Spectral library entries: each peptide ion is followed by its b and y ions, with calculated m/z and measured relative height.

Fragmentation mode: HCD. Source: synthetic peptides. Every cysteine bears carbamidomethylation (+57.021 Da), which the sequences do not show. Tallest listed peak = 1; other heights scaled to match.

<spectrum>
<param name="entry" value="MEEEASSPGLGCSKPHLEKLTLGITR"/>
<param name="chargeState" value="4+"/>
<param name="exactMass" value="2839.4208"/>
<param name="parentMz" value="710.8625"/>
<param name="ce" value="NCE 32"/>
<masses>175.119 261.090 276.167 389.251 390.133 446.272 451.295 519.176 559.356 604.005 640.888 641.700 660.404 660.707 689.414 693.058 722.068 751.079 753.462 773.488 774.758 796.978 817.772 860.786 876.993 901.583 903.801 905.504 962.046 990.557 1030.625 1039.083 1082.599 1126.115 1143.710 1161.634 1377.821</masses>
<heights>0.10 0.40 0.02 0.02 0.13 0.09 0.02 0.05 0.05 0.05 0.03 0.04 0.17 0.06 0.14 1.00 0.24 0.08 0.03 0.14 0.10 0.07 0.04 0.09 0.08 0.06 0.02 0.43 0.07 0.18 0.09 0.63 0.10 0.08 0.05 0.05 0.12</heights>
<ann>"y1" "b2" "y2" "y3" "b3" "y4" "y8^2" "b4" "y5" "y16^3" "y11^2" "y17^3" "y6" "y18^3" "y12^2" "y19^3" "y20^3" "y21^3" "y13^2" "y7" "y22^3" "y14^2" "y23^3" "y24^3" "y15^2" "y8" "y25^3" "y16^2" "y17^2" "y18^2" "y9" "y19^2" "y20^2" "y21^2" "y10" "y22^2" "y12"</ann>
</spectrum>

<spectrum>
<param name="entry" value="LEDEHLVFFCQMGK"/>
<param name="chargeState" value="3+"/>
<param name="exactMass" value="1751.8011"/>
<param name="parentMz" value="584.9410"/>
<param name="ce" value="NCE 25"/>
<masses>147.113 204.134 243.134 312.136 312.635 335.175 358.161 369.177 385.670 418.711 459.204 463.233 492.245 565.779 623.264 624.262 633.810 645.795 698.331 709.824 737.346 755.844 770.332 820.366 836.415 917.401 983.483 1016.469 1129.553 1130.552</masses>
<heights>0.02 0.07 0.23 0.03 0.06 0.06 0.02 0.18 0.08 0.11 0.11 0.06 0.04 0.01 0.29 0.22 0.09 0.01 0.07 0.02 0.17 1.00 0.35 0.96 0.19 0.52 0.12 0.20 0.07 0.05</heights>
<ann>"y1" "y2" "b2" "y5^2" "b5^2" "y3" "b3" "b6^2" "y6^2" "b7^2" "y7^2" "y4" "b8^2" "b9^2" "y5" "b5" "y10^2" "b10^2" "y11^2" "b11^2" "b6" "y12^2" "y6" "y13^2" "b7" "y7" "b8" "y8" "y9" "b9"</ann>
</spectrum>

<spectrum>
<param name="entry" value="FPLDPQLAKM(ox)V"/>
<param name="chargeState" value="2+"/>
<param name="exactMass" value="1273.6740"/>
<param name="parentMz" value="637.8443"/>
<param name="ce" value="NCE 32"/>
<masses>118.086 245.128 265.122 358.213 393.217 401.728 459.242 464.254 473.239 564.310 570.292 577.338 579.305 698.351 705.396 802.449 811.435 882.472 917.476 1010.567 1030.560 1127.613</masses>
<heights>0.01 0.39 0.44 0.10 0.34 0.12 0.01 0.19 0.74 0.44 0.04 0.13 0.05 0.09 0.04 1.00 0.13 0.23 0.22 0.23 0.17 0.06</heights>
<ann>"y1" "b2" "y2" "b3" "y3" "y7^2" "y8^2" "y4" "b4" "y10^2" "b5" "y5" "b10^2" "b6" "y6" "y7" "b7" "b8" "y8" "b9" "y9" "y10"</ann>
</spectrum>

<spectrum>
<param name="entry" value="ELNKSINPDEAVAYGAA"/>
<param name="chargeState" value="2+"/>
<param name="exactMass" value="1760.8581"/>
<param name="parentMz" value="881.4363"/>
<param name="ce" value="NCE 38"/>
<masses>161.092 218.114 357.177 381.177 448.745 452.214 485.272 506.259 570.780 572.304 606.299 685.388 799.431 1011.511 1140.553 1211.590 1310.659 1381.696</masses>
<heights>0.56 0.34 0.22 0.26 0.04 0.07 0.26 0.33 0.54 0.34 0.23 0.31 1.00 0.29 0.18 0.59 0.05 0.08</heights>
<ann>"y2" "y3" "b3" "y4" "b8^2" "y5" "b4" "b9^2" "b10^2" "b5" "b11^2" "b6" "b7" "b9" "b10" "b11" "b12" "b13"</ann>
</spectrum>

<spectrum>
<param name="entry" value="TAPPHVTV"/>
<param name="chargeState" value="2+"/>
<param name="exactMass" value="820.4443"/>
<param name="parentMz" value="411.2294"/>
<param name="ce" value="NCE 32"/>
<masses>110.071 118.086 173.092 219.134 318.202 325.187 455.261 552.314 603.325 649.367 720.404</masses>
<heights>0.21 0.15 0.39 0.19 0.02 0.20 0.16 0.24 0.01 1.00 0.02</heights>
<ann>"imm. H" "y1" "b2" "y2" "y3" "y6^2" "y4" "y5" "b6" "y6" "y7"</ann>
</spectrum>

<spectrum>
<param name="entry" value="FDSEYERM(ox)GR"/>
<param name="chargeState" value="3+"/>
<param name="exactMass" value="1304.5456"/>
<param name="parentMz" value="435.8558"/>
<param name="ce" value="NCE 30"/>
<masses>175.119 232.140 263.103 268.142 332.663 414.195 478.716 522.232 579.746</masses>
<heights>0.05 0.03 0.15 0.06 0.02 0.14 0.08 0.98 1.00</heights>
<ann>"y1" "y2" "b2" "y4^2" "y5^2" "y6^2" "y7^2" "y8^2" "y9^2"</ann>
</spectrum>

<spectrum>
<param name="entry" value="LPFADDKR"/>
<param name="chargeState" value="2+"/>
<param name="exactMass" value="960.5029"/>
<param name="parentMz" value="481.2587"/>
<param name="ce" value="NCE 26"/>
<masses>175.119 211.144 303.214 358.213 376.190 418.241 424.717 429.250 533.268 604.305 659.304 751.373 848.426</masses>
<heights>0.03 0.08 0.24 0.02 0.09 0.02 1.00 0.01 0.04 0.14 0.12 0.30 0.11</heights>
<ann>"y1" "b2" "y2" "b3" "y6^2" "y3" "y7^2" "b4" "y4" "y5" "b6" "y6" "y7"</ann>
</spectrum>

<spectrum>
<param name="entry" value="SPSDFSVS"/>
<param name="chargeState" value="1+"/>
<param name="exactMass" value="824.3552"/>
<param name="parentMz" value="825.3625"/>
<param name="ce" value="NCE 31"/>
<masses>185.092 387.151 534.219 621.251 720.320</masses>
<heights>0.44 1.00 0.51 0.18 0.18</heights>
<ann>"b2" "b4" "b5" "b6" "b7"</ann>
</spectrum>

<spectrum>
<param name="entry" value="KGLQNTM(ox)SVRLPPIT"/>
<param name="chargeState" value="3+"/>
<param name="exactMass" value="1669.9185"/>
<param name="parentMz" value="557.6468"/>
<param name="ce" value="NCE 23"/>
<masses>120.066 330.202 427.255 566.301 622.843 671.369 719.895 776.437</masses>
<heights>0.33 0.01 0.03 0.07 0.49 0.14 0.03 1.00</heights>
<ann>"y1" "y3" "y4" "b10^2" "b11^2" "b12^2" "b13^2" "b14^2"</ann>
</spectrum>